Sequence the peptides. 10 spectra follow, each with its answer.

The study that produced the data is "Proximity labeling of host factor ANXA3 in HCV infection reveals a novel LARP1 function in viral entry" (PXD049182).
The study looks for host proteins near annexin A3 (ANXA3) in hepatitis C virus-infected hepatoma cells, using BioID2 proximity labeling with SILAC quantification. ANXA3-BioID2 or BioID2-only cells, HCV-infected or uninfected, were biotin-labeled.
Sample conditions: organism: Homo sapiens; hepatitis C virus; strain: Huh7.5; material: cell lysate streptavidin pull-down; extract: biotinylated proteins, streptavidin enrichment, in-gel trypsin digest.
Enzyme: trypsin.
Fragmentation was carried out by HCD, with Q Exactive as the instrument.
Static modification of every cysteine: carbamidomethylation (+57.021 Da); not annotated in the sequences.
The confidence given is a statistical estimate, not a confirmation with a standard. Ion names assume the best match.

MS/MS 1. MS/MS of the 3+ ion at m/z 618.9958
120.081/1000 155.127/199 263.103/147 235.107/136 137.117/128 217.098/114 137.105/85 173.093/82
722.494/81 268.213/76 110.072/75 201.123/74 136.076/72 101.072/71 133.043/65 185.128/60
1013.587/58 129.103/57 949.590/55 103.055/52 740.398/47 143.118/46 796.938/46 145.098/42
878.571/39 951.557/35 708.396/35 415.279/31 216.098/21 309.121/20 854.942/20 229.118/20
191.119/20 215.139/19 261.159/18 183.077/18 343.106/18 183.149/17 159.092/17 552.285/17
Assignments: {"155.127": "y1+", "268.213": "y2+", "415.279": "y3+", "1013.587": "y9+", "740.398": "y13++", "796.938": "y14++", "263.103": "b2+", "137.117": "y1-H2O+", "708.396": "y13-CH4SO++", "235.107": "a2+", "185.128": "int AI", "201.123": "int LS", "216.098": "int SQ", "229.118": "int DL", "261.159": "int IF", "101.072": "Q immonium", "110.072": "H immonium", "120.081": "F immonium"}
ID: FDLSQNHPLGM(+15.99)AIFLK(+8.01)
How sure: 85%
Close rivals: none close
Monoisotopic mass: 1853.9589 Da; Precursor error: +3.6 ppm; Protein match: Fatty acid synthase (FASN, P49327); Residues the ladder does not order: F1-D2, S4-H7, P8-I13

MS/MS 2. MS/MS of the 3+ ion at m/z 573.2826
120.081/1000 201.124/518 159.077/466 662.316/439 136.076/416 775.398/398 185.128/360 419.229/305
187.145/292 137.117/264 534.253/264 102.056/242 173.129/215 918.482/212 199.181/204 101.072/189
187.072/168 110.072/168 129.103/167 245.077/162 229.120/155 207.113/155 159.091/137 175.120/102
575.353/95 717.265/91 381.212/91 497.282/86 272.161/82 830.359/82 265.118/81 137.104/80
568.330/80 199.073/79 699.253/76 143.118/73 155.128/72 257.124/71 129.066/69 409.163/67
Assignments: {"185.128": "y1+", "272.161": "y2+", "419.229": "y3+", "534.253": "y4+", "662.316": "y5+", "775.398": "y6+", "257.124": "b2+", "717.265": "b6+", "830.359": "b7+", "699.253": "b6-H2O+", "101.072": "a1+", "201.124": "int DL-CO", "229.120": "int DL", "245.077": "int ED", "102.056": "E immonium", "120.081": "F immonium"}
ID: QQSEEDLLLQDFSR(+10.01)
How sure: 99%
Close rivals: none close
Monoisotopic mass: 1716.8194 Da; Precursor error: +3.8 ppm; Protein match: Translocon-associated protein subunit gamma (SSR3, Q9UNL2); Residues the ladder does not order: S3-D6

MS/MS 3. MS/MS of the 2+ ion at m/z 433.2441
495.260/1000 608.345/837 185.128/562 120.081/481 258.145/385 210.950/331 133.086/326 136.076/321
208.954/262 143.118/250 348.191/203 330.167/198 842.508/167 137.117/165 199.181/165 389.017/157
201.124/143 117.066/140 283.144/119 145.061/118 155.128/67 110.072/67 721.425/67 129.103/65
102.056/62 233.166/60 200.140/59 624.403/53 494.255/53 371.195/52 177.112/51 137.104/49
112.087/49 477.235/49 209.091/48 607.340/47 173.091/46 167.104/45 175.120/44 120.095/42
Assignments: {"185.128": "y1+", "348.191": "y2+", "495.260": "y3+", "608.345": "y4+", "721.425": "y5+", "145.061": "b2+", "258.145": "b3+", "117.066": "a2+", "120.081": "F immonium", "136.076": "Y immonium"}
ID: SGLIFYR(+10.01)
How sure: 98%
Close rivals: none close
Monoisotopic mass: 864.4733 Da; Precursor error: +0.4 ppm; Protein match: Serine hydroxymethyltransferase, mitochondrial (SHMT2, P34897); Residues the ladder does not order: S1-G2

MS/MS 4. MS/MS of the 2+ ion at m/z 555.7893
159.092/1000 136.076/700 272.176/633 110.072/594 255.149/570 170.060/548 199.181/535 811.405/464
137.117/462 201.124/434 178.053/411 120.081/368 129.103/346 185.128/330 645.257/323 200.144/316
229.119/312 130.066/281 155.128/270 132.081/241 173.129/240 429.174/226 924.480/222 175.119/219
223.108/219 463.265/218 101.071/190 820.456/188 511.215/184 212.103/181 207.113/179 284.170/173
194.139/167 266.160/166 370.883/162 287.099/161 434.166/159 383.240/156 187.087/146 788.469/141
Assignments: {"155.128": "y1+", "284.170": "y2+", "383.240": "y3+", "811.405": "y7+", "137.117": "y1-H2O+", "266.160": "y2-H2O+", "272.176": "a2+", "429.174": "int NENA", "159.092": "W immonium"}
ID: WLNENAVEK(+8.01)
How sure: 95%
Close rivals: none close
Monoisotopic mass: 1109.5597 Da; Precursor error: +3.9 ppm; Protein match: Adenosylhomocysteinase (AHCY, P23526); Residues the ladder does not order: W1-L2, N3-A6

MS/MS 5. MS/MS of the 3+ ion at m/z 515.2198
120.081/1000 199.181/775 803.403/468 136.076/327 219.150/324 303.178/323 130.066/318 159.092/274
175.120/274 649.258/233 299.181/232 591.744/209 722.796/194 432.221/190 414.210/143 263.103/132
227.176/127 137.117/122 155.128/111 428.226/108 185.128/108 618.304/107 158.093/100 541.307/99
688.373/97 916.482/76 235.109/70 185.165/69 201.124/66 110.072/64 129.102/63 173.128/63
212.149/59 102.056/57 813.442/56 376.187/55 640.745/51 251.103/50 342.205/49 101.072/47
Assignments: {"175.120": "y1+", "303.178": "y3+", "432.221": "y4+", "618.304": "y5+", "591.744": "y9++", "649.258": "y10++", "722.796": "y11++", "158.093": "y1-NH3+", "414.210": "y4-H2O+", "640.745": "y10-NH3++", "219.150": "a2+", "235.109": "int FD-CO", "251.103": "int YS", "263.103": "int FD", "102.056": "E immonium", "120.081": "F immonium", "136.076": "Y immonium", "159.092": "W immonium"}
ID: VFDYSEYWEGAR and a sodium ion in place of a proton (+21.982 Da), position not fixed by the fragments
How sure: 90%
Close rivals: none close
Protein match: Pyruvate carboxylase, mitochondrial (PC, P11498)

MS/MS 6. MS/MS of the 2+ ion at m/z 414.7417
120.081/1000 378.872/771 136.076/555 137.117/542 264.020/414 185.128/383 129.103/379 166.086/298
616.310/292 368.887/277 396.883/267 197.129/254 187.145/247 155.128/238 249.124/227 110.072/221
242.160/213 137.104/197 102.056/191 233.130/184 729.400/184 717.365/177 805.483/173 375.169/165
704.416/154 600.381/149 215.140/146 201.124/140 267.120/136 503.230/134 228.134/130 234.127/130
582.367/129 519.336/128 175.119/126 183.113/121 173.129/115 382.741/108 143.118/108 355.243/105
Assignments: {"155.128": "y1+", "242.160": "y2+", "355.243": "y3+", "582.367": "y5+", "729.400": "y6+", "137.117": "y1-H2O+", "183.113": "b2-CH4SO+", "382.741": "parent-CH4SO++"}
ID: VM(+15.99)NLISK(+8.01)
How sure: 90%
Close rivals: none close
Monoisotopic mass: 827.4666 Da; Precursor error: +2.7 ppm; Residues the ladder does not order: N3-L4

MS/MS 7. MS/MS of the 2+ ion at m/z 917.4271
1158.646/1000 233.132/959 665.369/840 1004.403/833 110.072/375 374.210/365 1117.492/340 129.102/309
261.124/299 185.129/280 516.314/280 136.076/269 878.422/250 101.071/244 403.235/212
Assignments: {"185.129": "y1+", "1004.403": "y8+", "1117.492": "y9+", "261.124": "b2+", "374.210": "b3+", "233.132": "a2+"}
ID: M(+15.99)IIEDVLSPDTCVCR(+10.01)
How sure: 85%
Close rivals: none close
Monoisotopic mass: 1832.8346 Da; Precursor error: +2.7 ppm; Protein match: G-patch domain and KOW motifs-containing protein (GPKOW, Q92917); Residues the ladder does not order: M1-I2, E4-V6, S8-C14

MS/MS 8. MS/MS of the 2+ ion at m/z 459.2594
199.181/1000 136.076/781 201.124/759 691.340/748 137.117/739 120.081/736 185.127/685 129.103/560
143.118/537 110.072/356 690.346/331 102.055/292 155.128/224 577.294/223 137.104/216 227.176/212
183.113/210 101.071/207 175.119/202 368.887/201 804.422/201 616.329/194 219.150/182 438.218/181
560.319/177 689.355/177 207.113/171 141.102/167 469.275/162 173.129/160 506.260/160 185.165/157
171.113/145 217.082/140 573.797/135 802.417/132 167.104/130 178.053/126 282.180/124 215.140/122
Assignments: {"185.127": "y1+", "506.260": "y4+", "577.294": "y5+", "691.340": "y6+", "804.422": "y7+", "227.176": "b2+", "199.181": "a2+", "136.076": "Y immonium"}
ID: LLNASAYR(+10.01)
How sure: 99%
Close rivals: none close
Monoisotopic mass: 916.5006 Da; Precursor error: +4.0 ppm; Protein match: ARF GTPase-activating protein GIT1 (GIT1, Q9Y2X7); Residues the ladder does not order: S5-Y7

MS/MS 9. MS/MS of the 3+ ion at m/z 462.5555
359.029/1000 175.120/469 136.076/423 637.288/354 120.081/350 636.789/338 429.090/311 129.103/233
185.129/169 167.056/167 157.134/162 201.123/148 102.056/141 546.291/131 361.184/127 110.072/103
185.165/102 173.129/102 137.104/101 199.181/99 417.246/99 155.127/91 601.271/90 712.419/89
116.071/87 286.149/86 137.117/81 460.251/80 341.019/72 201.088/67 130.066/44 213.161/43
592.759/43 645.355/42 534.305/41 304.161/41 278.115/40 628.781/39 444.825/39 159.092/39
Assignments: {"175.120": "y1+", "304.161": "y2+", "417.246": "y3+", "546.291": "y4+", "645.355": "y5+", "601.271": "y9++", "636.789": "y10++", "185.129": "b2+", "286.149": "y2-H2O+", "592.759": "y9-NH3++", "157.134": "a2+", "102.056": "E immonium", "120.081": "F immonium", "637.288": "y10++ M+1"}
ID: IAEEFEVELER + a sodium ion in place of a proton (+21.982 Da) (site open)
How sure: 90%
Close rivals: none close
Protein match: Pyruvate carboxylase, mitochondrial (PC, P11498)

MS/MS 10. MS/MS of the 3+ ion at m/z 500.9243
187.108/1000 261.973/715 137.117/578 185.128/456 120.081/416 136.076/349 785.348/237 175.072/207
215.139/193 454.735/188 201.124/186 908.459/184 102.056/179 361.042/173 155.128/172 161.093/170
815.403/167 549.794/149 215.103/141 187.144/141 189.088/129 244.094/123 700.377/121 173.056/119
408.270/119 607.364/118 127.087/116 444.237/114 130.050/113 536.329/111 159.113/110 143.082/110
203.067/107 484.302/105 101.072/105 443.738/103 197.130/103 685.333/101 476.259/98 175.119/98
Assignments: {"185.128": "y1+", "484.302": "y3+", "700.377": "y5+", "815.403": "y6+", "476.259": "y7++", "549.794": "y8++", "189.088": "b2+", "161.093": "a2+", "120.081": "F immonium", "136.076": "Y immonium"}
ID: TSVDFK(+8.01)DTDYK(+8.01)R(+10.01)
How sure: 99%
Close rivals: none close
Monoisotopic mass: 1499.7466 Da; Precursor error: +2.9 ppm; Protein match: Cytosolic purine 5'-nucleotidase (NT5C2, P49902); Residues the ladder does not order: T1-S2, V3-D4, T8-D9, Y10-K11